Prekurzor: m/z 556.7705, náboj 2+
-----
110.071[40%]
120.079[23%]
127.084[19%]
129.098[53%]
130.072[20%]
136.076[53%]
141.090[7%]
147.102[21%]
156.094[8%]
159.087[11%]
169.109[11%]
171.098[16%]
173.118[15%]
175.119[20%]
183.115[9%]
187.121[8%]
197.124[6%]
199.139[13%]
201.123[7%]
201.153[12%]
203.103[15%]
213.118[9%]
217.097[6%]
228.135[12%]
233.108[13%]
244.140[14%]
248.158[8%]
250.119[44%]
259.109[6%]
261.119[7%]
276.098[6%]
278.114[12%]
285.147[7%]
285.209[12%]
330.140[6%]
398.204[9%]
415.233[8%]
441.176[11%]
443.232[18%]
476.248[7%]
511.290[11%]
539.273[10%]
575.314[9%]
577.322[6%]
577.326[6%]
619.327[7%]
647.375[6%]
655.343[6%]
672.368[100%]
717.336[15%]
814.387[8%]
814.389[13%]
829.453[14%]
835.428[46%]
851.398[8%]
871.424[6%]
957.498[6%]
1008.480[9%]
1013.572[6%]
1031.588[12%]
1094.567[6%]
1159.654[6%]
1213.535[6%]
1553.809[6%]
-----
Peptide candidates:
1. NYYPVETAR | high, 99%
Molecular formula: C50H73N13O16; Error: -3.0 ppm; Bond coverage: 5 of 8; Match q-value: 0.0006; Measured neutral mass: 1111.526 Da
Fragment ions: 672.368: y6 | 136.076: immonium Y | 835.428: y7 | 250.119: a2 | 175.119: y1 | 278.114: b2 | 441.176: b3 | 575.314: y5 | 476.248: y4 | 655.343: y6-NH3

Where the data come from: The protease used was trypsin.